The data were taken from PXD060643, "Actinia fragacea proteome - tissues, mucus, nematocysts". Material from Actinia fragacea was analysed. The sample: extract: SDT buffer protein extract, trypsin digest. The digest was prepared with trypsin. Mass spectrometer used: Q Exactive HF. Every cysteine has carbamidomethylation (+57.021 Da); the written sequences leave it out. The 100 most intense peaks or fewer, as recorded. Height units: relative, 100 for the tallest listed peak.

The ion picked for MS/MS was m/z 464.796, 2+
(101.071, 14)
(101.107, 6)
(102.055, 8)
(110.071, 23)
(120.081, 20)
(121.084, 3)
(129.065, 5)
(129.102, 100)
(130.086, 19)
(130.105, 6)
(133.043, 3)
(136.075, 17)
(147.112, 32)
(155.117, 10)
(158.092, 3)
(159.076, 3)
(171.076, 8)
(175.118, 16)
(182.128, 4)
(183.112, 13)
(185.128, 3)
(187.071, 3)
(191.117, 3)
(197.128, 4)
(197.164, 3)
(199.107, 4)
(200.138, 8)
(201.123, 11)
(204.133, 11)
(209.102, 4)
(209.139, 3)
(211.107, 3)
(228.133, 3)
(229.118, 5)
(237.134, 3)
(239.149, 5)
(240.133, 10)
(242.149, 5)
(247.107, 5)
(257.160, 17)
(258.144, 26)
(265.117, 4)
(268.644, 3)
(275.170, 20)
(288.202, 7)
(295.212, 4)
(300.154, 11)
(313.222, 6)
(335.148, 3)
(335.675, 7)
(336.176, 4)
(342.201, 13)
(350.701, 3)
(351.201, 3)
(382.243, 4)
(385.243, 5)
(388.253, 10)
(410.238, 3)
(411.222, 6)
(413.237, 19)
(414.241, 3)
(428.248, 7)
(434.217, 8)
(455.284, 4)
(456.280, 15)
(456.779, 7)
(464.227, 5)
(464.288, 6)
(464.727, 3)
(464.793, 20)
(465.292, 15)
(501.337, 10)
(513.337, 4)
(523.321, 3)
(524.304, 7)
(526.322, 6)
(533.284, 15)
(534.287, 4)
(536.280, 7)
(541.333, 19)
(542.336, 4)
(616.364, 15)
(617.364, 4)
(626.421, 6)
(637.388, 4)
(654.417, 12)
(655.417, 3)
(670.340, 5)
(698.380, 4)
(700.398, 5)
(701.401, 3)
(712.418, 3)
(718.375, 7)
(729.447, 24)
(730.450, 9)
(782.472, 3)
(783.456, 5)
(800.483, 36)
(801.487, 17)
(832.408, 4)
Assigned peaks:
y1: 147.112
y2: 275.170
y3: 388.253
y4: 501.337
y5: 616.364
y6: 729.447
y7: 800.483
b2: 200.138
b3: 313.222
b4: 428.248
b5: 541.333
b6: 654.417
b7: 782.472
y1-H2O: 129.102
y1-NH3: 130.086
y2-H2O: 257.160
y2-NH3: 258.144
y6-NH3: 712.418
y7-NH3: 783.456
b2-H2O: 182.128
b2-NH3: 183.112
b3-H2O: 295.212
b4-H2O: 410.238
b4-NH3: 411.222
b5-H2O: 523.321
b5-NH3: 524.304
b6-NH3: 637.388
a1: 101.107
a5: 513.337
a6: 626.421
prec-NH3^2: 456.280
prec^2: 464.793
internal AID: 300.154
internal IDL: 342.201
internal AIDL: 413.237
internal IDLI: 455.284
immonium Q: 101.071
y1-H2O iso1: 130.105
internal AIDL iso1: 414.241
prec-NH3^2 iso1: 456.779
prec^2 iso1: 465.292
b5 iso1: 542.336
y5 iso1: 617.364
b6 iso1: 655.417
y6 iso1: 730.450
y7 iso1: 801.487
Leading candidate: KAIDLIQK
Reliability: confident, 99%
Modifications: none | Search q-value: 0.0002 | Residues the ladder does not order: none